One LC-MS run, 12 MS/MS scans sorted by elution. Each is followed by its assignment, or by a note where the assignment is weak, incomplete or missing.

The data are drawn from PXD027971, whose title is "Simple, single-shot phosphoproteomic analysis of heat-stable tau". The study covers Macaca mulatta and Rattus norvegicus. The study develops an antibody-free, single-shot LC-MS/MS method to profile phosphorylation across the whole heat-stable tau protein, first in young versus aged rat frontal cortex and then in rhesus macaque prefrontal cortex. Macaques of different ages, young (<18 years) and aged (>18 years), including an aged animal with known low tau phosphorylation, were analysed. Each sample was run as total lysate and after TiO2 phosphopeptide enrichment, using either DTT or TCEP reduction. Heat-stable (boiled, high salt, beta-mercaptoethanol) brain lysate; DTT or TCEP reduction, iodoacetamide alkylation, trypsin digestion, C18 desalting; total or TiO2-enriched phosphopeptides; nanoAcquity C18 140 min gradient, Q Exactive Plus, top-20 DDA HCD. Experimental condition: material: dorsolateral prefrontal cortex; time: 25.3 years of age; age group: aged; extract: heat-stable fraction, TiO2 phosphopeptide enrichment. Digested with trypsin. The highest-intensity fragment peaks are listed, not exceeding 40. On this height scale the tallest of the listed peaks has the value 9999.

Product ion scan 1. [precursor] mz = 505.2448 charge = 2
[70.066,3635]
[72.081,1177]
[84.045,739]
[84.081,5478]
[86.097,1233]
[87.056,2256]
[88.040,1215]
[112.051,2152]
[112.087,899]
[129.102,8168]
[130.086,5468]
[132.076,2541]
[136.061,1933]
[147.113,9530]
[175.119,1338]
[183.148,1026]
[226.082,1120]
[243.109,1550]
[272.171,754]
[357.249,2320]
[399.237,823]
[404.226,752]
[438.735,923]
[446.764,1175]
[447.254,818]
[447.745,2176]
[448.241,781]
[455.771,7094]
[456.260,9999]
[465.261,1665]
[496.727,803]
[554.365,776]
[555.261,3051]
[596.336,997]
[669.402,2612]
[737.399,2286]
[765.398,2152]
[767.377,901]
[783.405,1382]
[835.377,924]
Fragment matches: [(456.260, "precursor-H3PO4++"), (147.113, "y(1)"), (129.102, "y(1)-H2O"), (84.081, "imm K-NH3"), (130.086, "y(1)-NH3"), (70.066, "imm P"), (555.261, "b(5)-H3PO4"), (669.402, "y(6)-H3PO4"), (357.249, "y(3)"), (87.056, "a(1)"), (765.398, "b(7)-H3PO4"), (243.109, "b(2)"), (86.097, "imm L/I"), (226.082, "b(2)-NH3"), (767.377, "y(6)"), (112.087, "imm R-NH3"), (399.237, "y(7)-H3PO4++"), (496.727, "precursor-NH3++"), (84.045, "imm Q-NH3")]
Rank 1: NQSRS(+79.97)PIK
Certainty: good
Other contenders: NQS(+79.97)RSPIK, speculative
The site of the modification is ambiguous.
Modified residues: phosphorylation on S5 | Calculated mass: 1008.4754 Da

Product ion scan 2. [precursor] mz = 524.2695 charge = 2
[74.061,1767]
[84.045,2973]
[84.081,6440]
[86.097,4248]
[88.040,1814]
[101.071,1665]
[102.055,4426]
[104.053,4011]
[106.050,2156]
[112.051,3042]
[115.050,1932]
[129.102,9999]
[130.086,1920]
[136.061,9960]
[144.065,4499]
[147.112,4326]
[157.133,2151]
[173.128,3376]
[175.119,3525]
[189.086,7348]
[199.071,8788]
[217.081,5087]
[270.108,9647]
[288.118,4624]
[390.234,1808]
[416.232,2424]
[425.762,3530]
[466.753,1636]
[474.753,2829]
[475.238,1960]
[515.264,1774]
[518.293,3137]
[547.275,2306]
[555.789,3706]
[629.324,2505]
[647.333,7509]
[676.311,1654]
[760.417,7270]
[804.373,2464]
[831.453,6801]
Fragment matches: [(129.102, "y(1)-H2O"), (270.108, "b(3)-H2O"), (199.071, "b(2)-H2O"), (647.333, "y(5)"), (189.086, "a(2)"), (760.417, "y(6)"), (831.453, "y(7)"), (84.081, "imm K-NH3"), (217.081, "b(2)"), (288.118, "b(3)"), (102.055, "imm E"), (147.112, "y(1)"), (86.097, "imm L/I"), (518.293, "y(4)"), (84.045, "imm E-H2O"), (629.324, "y(5)-H2O"), (416.232, "y(7)++"), (130.086, "y(1)-NH3"), (88.040, "a(1)"), (390.234, "y(3)"), (515.264, "precursor-H2O++"), (74.061, "imm T"), (101.071, "imm Q"), (466.753, "y(8)++")]
Rank 1: DTALEQKDK
Certainty: firm
Other contenders: none
Modified residues: none | Calculated mass: 1046.5244 Da

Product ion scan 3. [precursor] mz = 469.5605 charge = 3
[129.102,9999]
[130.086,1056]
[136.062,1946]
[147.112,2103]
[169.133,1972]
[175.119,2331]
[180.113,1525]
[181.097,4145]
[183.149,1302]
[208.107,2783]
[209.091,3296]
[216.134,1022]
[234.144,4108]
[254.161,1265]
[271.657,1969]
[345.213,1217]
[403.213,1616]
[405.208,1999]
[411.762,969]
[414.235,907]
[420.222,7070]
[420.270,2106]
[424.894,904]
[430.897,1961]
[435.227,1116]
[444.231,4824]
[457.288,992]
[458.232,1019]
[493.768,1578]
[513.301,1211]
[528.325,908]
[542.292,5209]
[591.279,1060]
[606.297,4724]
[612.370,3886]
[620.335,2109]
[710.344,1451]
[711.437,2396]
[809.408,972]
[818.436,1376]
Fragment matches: [(542.292, "y(10)-H3PO4++"), (444.231, "y(8)-H3PO4++"), (209.091, "b(2)-NH3"), (208.107, "b(2)-H2O"), (175.119, "y(1)"), (620.335, "y(5)"), (405.208, "y(3)"), (493.768, "y(9)-H3PO4++"), (818.436, "y(7)"), (591.279, "y(10)++"), (414.235, "int PTSK")]
Rank 1: QPPVS(+79.97)PTSKTER
Certainty: firm
Other contenders: none
Modified residues: phosphorylation on S5 | Calculated mass: 1405.6603 Da

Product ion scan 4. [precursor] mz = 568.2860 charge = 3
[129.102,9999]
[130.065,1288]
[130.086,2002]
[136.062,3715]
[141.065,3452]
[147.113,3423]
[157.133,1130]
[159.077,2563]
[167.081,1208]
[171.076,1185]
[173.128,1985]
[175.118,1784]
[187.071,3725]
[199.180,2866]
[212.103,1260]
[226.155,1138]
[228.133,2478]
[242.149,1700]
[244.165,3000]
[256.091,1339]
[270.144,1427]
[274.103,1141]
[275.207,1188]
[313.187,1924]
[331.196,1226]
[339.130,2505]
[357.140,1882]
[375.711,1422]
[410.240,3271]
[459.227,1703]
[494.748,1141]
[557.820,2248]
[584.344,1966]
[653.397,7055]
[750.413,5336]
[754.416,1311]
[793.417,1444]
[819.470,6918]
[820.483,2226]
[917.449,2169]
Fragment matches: [(129.102, "y(1)-H2O"), (653.397, "y(6)"), (819.470, "y(8)-H3PO4"), (187.071, "b(2)"), (147.113, "y(1)"), (410.240, "y(8)-H3PO4++"), (244.165, "y(2)"), (159.077, "a(2)"), (228.133, "int VQ"), (917.449, "y(8)"), (130.086, "y(1)-NH3"), (313.187, "y(3)-H2O"), (357.140, "b(4)-H2O"), (459.227, "y(8)++"), (242.149, "int QL"), (256.091, "b(3)-H2O"), (331.196, "y(3)"), (494.748, "y(9)++"), (274.103, "b(3)"), (226.155, "y(2)-H2O")]
Rank 1: ADSTVQLAPS(+79.97)PPKSPK
Certainty: firm
Other contenders: none
Modified residues: phosphorylation on S10 | Calculated mass: 1701.8339 Da

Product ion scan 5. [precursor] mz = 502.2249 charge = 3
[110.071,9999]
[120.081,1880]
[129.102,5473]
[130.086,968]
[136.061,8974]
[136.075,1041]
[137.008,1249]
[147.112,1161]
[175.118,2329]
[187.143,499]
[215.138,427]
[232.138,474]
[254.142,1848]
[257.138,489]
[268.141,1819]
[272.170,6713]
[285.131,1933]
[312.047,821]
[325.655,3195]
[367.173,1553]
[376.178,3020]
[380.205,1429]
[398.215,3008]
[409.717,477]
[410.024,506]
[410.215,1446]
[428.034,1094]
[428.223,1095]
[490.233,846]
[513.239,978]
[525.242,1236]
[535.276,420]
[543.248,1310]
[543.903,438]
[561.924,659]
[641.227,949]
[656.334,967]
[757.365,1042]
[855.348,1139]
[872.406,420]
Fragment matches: [(110.071, "imm H"), (272.170, "y(2)"), (325.655, "b(5)++"), (376.178, "b(6)++"), (398.215, "b(3)"), (175.118, "y(1)"), (285.131, "b(2)"), (120.081, "imm F"), (268.141, "b(4)++"), (367.173, "b(6)-H2O++"), (380.205, "b(3)-H2O"), (543.248, "y(5)-H3PO4"), (855.348, "y(7)"), (428.223, "y(4)-H3PO4"), (513.239, "int FLHD"), (656.334, "y(6)-H3PO4"), (641.227, "y(5)"), (490.233, "b(8)++"), (187.143, "int TL-CO"), (257.138, "a(2)"), (215.138, "int TL"), (535.276, "b(4)"), (872.406, "y(8)-H3PO4")]
Rank 1: HFLHDTLDSS(+79.97)PR
Certainty: good
Other contenders: HFLHDTLDS(+79.97)SPR, speculative
The site of the modification is ambiguous.
Modified residues: phosphorylation on S10 | Calculated mass: 1503.6508 Da

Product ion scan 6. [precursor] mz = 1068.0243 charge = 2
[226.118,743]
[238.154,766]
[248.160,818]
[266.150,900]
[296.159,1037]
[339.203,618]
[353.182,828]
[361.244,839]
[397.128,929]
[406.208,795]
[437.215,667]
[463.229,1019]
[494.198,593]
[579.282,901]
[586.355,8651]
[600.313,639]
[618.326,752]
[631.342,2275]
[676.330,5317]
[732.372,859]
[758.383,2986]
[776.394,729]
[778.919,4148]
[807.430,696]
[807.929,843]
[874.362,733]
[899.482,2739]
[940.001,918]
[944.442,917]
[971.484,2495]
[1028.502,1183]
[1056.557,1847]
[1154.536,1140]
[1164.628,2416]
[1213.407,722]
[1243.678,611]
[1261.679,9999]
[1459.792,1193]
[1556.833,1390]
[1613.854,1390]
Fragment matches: [(1261.679, "y(12)"), (586.355, "y(5)"), (778.919, "y(15)++"), (899.482, "y(8)"), (1164.628, "y(11)"), (631.342, "y(12)++"), (1556.833, "y(15)"), (1613.854, "y(16)"), (296.159, "int PPT"), (940.001, "y(19)-H3PO4++"), (266.150, "int PPA"), (807.929, "y(16)++ isotope"), (361.244, "y(3)"), (353.182, "int GPPT"), (248.160, "y(2)"), (226.118, "int PQ"), (874.362, "b(9)"), (776.394, "b(9)-H3PO4"), (807.430, "y(16)++"), (339.203, "int PQL"), (1243.678, "y(12)-H2O")]
Rank 1: GTS(+79.97)PVGPPTPPPAPTDPQLTK
Certainty: firm
Other contenders: none
Modified residues: phosphorylation on S3 | Calculated mass: 2134.0348 Da

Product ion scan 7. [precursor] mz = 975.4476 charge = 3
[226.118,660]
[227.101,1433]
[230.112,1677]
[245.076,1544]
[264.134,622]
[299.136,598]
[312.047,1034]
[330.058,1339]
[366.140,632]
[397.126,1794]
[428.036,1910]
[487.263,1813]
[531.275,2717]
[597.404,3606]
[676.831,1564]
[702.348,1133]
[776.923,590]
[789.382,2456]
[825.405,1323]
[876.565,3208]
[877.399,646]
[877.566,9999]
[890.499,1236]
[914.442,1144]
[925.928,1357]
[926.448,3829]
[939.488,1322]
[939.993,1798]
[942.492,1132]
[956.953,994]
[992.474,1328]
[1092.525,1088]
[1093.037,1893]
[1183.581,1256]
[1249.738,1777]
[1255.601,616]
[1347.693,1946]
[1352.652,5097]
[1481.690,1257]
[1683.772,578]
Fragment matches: [(1352.652, "y(13)"), (926.448, "y(9)"), (789.382, "y(8)"), (487.263, "y(4)"), (230.112, "b(2)"), (676.831, "y(13)++"), (992.474, "y(20)++"), (1481.690, "y(14)"), (1183.581, "y(24)-H3PO4++"), (914.442, "b(10)-H3PO4"), (702.348, "y(7)"), (1092.525, "y(22)++"), (956.953, "y(19)++"), (1255.601, "y(12)"), (299.136, "b(3)-H2O"), (1683.772, "y(16)")]
Rank 1: TQSGSS(+79.97)LSLASAATTEPESIHSGGTPSQR
Certainty: tentative
Other contenders: TQS(+79.97)GSSLSLASAATTEPESIHSGGTPSQR, speculative; TQSGS(+79.97)SLSLASAATTEPESIHSGGTPSQR, speculative
The site of the modification is ambiguous.

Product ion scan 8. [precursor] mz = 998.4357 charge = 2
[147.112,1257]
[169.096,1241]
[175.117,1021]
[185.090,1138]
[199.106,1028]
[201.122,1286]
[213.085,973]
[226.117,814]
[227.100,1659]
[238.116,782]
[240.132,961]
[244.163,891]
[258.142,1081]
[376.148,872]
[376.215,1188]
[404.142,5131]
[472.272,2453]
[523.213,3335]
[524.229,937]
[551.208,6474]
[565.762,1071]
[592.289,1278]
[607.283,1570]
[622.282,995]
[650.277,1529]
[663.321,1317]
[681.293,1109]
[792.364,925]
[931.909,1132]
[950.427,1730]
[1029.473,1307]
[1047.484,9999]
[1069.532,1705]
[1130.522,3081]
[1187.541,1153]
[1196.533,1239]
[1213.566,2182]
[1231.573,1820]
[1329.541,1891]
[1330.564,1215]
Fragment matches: [(1047.484, "y(10)"), (551.208, "b(4)-NH3"), (404.142, "b(3)-NH3"), (1130.522, "y(11)-H3PO4"), (1329.541, "y(12)"), (1231.573, "y(12)-H3PO4"), (950.427, "y(9)"), (650.277, "b(5)-NH3"), (663.321, "y(6)"), (1029.473, "y(10)-H2O"), (201.122, "int VT"), (592.289, "y(5)"), (147.112, "y(1)"), (376.215, "y(3)"), (258.142, "y(2)-NH3"), (565.762, "y(11)-H3PO4++"), (792.364, "y(7)")]
Rank 1: QEYFVTT(+79.97)PGTEASETQK
Certainty: firm
Other contenders: none
Modified residues: phosphorylation on T7 | Calculated mass: 1994.8510 Da

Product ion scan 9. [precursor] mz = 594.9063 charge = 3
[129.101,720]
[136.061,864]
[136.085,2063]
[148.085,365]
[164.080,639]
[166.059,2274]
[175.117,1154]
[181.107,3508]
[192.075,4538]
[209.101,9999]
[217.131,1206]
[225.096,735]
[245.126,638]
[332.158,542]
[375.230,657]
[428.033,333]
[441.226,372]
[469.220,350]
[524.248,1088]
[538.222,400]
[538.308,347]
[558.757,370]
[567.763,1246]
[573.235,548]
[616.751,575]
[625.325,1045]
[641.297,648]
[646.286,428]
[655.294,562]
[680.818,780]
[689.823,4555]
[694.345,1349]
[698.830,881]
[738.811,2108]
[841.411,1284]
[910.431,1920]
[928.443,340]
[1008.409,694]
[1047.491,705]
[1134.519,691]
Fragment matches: [(209.101, "b(2)"), (181.107, "a(2)"), (738.811, "y(12)-H3PO4++"), (694.345, "y(6)-H3PO4"), (841.411, "y(7)-H3PO4"), (217.131, "int PF-CO"), (175.117, "y(1)"), (625.325, "y(5)"), (225.096, "int SH"), (1008.409, "y(8)-H3PO4"), (375.230, "y(3)"), (245.126, "int PF"), (616.751, "y(10)-H3PO4++"), (573.235, "y(9)-H3PO4++"), (332.158, "int PFS")]
Rank 1: AHPFSHS(+79.97)FS(+79.97)SYSIR
Certainty: fair
Other contenders: AHPFS(+79.97)HSFS(+79.97)SYSIR, speculative
The site of the modification is ambiguous.

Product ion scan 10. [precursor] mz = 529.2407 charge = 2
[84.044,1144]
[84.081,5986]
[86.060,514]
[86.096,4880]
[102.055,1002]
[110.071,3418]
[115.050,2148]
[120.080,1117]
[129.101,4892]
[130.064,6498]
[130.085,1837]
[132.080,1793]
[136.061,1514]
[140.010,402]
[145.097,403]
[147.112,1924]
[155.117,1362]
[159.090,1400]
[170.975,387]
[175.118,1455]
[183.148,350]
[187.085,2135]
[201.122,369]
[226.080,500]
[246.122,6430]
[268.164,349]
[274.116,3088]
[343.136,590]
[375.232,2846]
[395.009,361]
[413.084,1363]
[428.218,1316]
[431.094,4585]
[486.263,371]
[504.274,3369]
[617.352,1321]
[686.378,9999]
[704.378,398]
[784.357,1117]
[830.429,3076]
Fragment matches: [(686.378, "y(6)-H3PO4"), (246.122, "a(2)"), (86.096, "imm L/I"), (504.274, "y(4)"), (274.116, "b(2)"), (375.232, "y(3)"), (175.118, "y(1)"), (159.090, "imm W"), (617.352, "y(5)"), (84.044, "imm E-H2O"), (784.357, "y(6)"), (102.055, "imm E"), (343.136, "b(3)-H3PO4"), (486.263, "y(4)-H2O"), (201.122, "int SL")]
Rank 1: SWS(+79.97)LESLR
Certainty: firm
Other contenders: none
Modified residues: phosphorylation on S3 | Calculated mass: 1056.4641 Da

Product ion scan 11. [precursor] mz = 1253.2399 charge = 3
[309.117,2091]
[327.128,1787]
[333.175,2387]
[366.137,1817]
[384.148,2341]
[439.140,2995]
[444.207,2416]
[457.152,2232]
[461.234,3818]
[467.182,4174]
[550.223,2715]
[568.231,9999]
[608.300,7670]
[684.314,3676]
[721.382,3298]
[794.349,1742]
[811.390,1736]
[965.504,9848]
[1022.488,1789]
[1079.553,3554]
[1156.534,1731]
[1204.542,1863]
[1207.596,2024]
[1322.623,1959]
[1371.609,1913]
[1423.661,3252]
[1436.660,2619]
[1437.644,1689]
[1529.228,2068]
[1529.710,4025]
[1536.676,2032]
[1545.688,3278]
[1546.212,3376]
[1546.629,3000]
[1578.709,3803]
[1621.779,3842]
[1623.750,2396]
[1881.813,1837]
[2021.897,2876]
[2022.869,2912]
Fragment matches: [(965.504, "y(8)"), (608.300, "y(5)"), (1621.779, "y(14)"), (461.234, "y(4)"), (1079.553, "y(9)"), (721.382, "y(6)"), (1423.661, "y(12)"), (444.207, "y(4)-NH3"), (333.175, "y(3)"), (384.148, "b(4)-NH3"), (1529.228, "y(28)-H3PO4++"), (1207.596, "y(10)"), (1322.623, "y(24)-NH3++"), (327.128, "b(3)-NH3"), (811.390, "y(14)++")]
Rank 1: QSQGTTPDTT(+79.97)PARTPTEEGTPTSEQNPFLFQEGK
Certainty: speculative
Other contenders: QSQGTTPDTTPART(+79.97)PTEEGTPTSEQNPFLFQEGK, speculative; QSQGTTPDTTPARTPTEEGT(+79.97)PTSEQNPFLFQEGK, speculative; QSQGTT(+79.97)PDTTPARTPTEEGTPTSEQNPFLFQEGK, speculative
The site of the modification is ambiguous.

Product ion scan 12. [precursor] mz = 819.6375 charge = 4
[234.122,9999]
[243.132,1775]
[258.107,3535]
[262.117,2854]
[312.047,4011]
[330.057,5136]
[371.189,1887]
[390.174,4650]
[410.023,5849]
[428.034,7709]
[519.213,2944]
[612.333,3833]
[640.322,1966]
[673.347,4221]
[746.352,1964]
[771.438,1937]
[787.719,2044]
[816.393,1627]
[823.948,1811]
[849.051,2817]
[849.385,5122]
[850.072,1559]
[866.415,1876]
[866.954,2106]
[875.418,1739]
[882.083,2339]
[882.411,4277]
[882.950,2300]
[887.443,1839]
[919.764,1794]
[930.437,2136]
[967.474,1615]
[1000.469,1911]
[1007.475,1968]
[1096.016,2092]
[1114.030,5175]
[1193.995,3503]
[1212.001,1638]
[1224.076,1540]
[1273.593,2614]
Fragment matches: [(234.122, "a(2)"), (849.385, "y(23)+++ isotope"), (390.174, "b(3)"), (882.411, "y(24)+++ isotope"), (673.347, "y(7)"), (519.213, "b(4)"), (262.117, "b(2)"), (849.051, "y(23)+++"), (882.083, "y(24)+++"), (930.437, "y(17)-NH3++"), (1007.475, "y(18)++"), (640.322, "y(12)++"), (746.352, "y(14)++"), (371.189, "int QEL"), (866.415, "y(16)-NH3++"), (919.764, "y(25)+++"), (1224.076, "y(23)-H3PO4++")]
Rank 1: NFQELVSDSELHQEQPDILGRS(+79.97)PASEAAK
Certainty: good
Other contenders: none
Modified residues: phosphorylation on S22 | Calculated mass: 3274.5143 Da